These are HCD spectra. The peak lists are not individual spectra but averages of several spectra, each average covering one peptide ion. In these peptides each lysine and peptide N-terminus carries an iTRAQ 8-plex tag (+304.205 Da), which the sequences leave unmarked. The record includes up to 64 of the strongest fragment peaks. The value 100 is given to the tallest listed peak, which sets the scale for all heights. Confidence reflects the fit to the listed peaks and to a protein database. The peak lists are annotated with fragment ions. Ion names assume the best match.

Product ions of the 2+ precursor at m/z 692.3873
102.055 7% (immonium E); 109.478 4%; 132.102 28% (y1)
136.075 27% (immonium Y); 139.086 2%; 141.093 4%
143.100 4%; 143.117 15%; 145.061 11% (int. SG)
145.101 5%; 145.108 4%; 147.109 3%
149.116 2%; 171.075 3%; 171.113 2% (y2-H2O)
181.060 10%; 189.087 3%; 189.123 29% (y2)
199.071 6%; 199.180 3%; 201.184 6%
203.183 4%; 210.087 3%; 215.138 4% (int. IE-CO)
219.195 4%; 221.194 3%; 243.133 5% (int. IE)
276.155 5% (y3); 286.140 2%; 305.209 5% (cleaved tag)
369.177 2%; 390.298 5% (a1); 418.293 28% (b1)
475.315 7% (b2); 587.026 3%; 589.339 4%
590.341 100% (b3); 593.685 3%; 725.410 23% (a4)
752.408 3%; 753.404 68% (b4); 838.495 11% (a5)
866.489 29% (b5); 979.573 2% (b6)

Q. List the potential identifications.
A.
1. LGDYLIESGL: 0.99

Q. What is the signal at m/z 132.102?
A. m/z 132.102 corresponds to y1, i.e. the last residue (L), charge 1+.